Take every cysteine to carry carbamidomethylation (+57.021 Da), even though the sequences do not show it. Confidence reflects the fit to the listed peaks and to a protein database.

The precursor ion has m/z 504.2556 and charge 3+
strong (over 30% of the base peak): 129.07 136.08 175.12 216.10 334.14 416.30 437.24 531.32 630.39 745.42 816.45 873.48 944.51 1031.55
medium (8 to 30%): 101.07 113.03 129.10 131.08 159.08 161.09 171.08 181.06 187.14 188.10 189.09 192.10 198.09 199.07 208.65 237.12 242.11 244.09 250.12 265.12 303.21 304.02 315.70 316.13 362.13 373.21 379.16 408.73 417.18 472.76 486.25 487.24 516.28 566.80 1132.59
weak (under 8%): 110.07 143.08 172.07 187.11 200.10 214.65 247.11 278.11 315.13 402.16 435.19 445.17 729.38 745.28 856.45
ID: TNYTSAGADVDIKR (0.99)
Elemental formula: C63H103N19O24
Monoisotopic mass: 1509.7423 Da
Explained intensity: 79%
Cleavages seen: 12 of 13
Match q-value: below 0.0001
Source protein: Efflux transporter, RND family, MFP subunit (HCBAA847_1008, A0AAI8QG36)
Position in protein: 166-179
Protein's organism: Helicobacter cinaedi
Precursor neutral mass: 1509.745 Da
Annotation: [(101.07, "internal AG-CO"), (129.07, "internal AG"), (131.08, "internal SA-CO"), (136.08, "Y immonium"), (159.08, "internal SA"), (161.09, "internal TS-CO"), (171.08, "internal TS-H2O"), (175.12, "y1+"), (188.10, "a2+"), (189.09, "internal TS"), (198.09, "b2-H2O+"), (199.07, "b2-NH3+"), (200.10, "internal AGA"), (208.65, "y3++"), (216.10, "b2+"), (237.12, "internal YT-CO"), (244.09, "internal GAD"), (247.11, "internal YT-H2O"), (265.12, "internal YT"), (303.21, "y2+"), (315.13, "internal AGAD"), (315.70, "y5++"), (362.13, "b3-NH3+"), (373.21, "y6++"), (379.16, "b3+"), (408.73, "y7++"), (416.30, "y3+"), (437.24, "y8++"), (472.76, "y9++"), (516.28, "y10++"), (531.32, "y4+"), (566.80, "y11++"), (630.39, "y5+"), (745.42, "y6+"), (816.45, "y7+"), (856.45, "y8-NH3+"), (873.48, "y8+"), (944.51, "y9+"), (1031.55, "y10+"), (1132.59, "y11+")]

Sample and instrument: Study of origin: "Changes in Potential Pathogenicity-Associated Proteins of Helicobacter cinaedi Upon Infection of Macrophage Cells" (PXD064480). The sample is from Helicobacter cinaedi CCUG 18818 = ATCC BAA-847. Recorded for this sample: strain: ATCC BAA-847. The peptides result from digestion with trypsin. Instrument | Q Exactive HF.